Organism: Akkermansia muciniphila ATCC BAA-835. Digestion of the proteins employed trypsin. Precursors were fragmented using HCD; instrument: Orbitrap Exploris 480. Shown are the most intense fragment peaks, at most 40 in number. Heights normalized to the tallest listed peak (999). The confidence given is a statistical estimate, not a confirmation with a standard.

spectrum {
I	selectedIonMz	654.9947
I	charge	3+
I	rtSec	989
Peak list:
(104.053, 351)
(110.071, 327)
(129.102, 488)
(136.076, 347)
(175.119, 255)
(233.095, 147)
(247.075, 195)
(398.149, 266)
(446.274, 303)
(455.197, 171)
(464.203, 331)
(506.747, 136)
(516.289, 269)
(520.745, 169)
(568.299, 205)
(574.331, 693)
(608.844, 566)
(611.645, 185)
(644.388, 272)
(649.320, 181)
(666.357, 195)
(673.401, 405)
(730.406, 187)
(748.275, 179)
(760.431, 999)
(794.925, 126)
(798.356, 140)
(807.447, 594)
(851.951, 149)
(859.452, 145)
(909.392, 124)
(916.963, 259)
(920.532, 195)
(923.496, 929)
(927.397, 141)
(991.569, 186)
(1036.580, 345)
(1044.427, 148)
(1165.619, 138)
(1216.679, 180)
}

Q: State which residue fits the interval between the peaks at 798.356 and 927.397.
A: Difference 129.041, in line with glutamate (E) (residue mass 129.043).

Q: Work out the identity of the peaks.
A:
175.119,y1
446.274,y4
574.331,y5
673.401,y6
760.431,y7
923.496,y8
1036.580,y9
1165.619,y10
851.951,y15++
568.299,y15+++
398.149,b3
798.356,b7
927.397,b8
464.203,b8++
520.745,b9++
909.392,b8-H2O
455.197,b8-H2O++
233.095,a2
649.320,p-NH3+++
104.053,immonium M
110.071,immonium H
136.076,immonium Y

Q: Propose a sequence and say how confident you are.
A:
1) MEHASNKEIYSVQATVR - confident